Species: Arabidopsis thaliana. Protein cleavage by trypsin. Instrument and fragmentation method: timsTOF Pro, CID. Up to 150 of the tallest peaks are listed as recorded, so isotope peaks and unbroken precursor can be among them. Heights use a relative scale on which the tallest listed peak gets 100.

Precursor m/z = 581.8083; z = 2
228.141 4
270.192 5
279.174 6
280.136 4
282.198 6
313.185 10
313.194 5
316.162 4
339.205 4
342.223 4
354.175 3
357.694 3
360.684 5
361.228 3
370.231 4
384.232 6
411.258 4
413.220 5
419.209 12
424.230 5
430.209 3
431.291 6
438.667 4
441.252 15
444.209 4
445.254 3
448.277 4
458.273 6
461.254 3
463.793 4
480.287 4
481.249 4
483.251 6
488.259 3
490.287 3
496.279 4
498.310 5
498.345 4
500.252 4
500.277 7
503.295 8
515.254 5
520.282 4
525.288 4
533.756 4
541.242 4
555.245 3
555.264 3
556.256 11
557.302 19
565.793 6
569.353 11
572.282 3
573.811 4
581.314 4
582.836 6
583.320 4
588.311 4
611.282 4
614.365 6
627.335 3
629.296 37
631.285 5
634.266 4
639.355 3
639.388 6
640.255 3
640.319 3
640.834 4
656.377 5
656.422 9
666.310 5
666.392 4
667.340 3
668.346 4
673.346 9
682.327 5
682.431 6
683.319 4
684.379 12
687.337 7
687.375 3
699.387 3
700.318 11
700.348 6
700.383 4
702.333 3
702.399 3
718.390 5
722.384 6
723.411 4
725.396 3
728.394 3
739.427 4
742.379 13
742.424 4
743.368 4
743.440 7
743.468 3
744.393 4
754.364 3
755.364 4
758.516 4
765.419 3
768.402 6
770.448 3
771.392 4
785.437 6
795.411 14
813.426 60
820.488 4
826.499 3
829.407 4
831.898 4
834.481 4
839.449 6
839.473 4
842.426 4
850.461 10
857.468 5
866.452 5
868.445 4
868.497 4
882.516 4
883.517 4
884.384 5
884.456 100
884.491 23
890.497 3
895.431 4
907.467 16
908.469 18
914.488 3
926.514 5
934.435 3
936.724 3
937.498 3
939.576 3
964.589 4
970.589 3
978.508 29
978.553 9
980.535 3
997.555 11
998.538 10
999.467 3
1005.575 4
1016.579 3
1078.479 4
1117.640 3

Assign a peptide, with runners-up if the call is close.
1) ALAGQKDEALF | 0.99

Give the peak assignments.
884.456,b9
813.426,b8
978.508,y9
908.469,y8 isotope
907.467,y8
441.252,b5
795.411,b8-H2O
684.379,b7
569.353,b6
997.555,b10
313.185,b4
850.461,y7
722.384,y6
279.174,y2
866.452,b9-H2O
424.230,b5-NH3
481.249,y9-NH3++
461.254,y4-H2O
980.535,b10-NH3
667.340,b7-NH3

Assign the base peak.
Assignment for m/z 884.456: b9, i.e. the first 9 residues (ALAGQKDEA), charge 1+.

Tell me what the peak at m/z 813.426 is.
m/z: 813.426 | Ion: b8 | Description: the first 8 residues (ALAGQKDE), charge 1+

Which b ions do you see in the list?
b4, b5, b6, b7, b8, b9 and b10.